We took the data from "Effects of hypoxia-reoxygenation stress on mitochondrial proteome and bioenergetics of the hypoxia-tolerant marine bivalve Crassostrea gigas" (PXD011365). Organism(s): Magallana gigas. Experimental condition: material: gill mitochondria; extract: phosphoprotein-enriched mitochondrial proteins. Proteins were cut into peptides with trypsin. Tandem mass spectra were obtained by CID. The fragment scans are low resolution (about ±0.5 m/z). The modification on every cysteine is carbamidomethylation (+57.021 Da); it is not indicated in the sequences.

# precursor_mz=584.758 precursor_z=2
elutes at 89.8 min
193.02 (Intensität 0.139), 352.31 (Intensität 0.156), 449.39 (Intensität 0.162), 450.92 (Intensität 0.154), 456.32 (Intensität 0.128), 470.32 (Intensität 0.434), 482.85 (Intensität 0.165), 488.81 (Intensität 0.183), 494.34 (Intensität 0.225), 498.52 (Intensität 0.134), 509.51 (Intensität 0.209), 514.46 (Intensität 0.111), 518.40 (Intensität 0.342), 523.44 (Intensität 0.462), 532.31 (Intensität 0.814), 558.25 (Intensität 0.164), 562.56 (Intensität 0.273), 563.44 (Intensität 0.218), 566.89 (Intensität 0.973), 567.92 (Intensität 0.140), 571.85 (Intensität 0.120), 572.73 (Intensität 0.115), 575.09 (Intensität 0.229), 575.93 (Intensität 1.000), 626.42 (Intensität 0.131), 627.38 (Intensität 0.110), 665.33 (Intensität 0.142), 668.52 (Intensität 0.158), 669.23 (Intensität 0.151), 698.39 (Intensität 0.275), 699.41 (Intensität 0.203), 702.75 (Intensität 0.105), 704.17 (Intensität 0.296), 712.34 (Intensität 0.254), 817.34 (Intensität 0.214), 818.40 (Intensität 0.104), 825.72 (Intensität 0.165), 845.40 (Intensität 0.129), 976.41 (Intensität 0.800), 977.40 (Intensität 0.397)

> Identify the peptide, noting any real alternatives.
FGFLNHEMSS
Match confidence: high
Could also be: none

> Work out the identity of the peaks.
[(193.02, "y2"), (352.31, "b3"), (482.85, "y8^2"), (488.81, "b8^2"), (532.31, "b9^2"), (575.93, "precursor-H2O^2"), (698.39, "b6-H2O"), (704.17, "y6"), (817.34, "y7"), (818.40, "y7+i"), (845.40, "b7"), (976.41, "b8"), (977.40, "b8+i")]

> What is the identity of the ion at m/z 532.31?
m/z 532.31 corresponds to b9^2, i.e. the first 9 residues (FGFLNHEMS), charge 2+.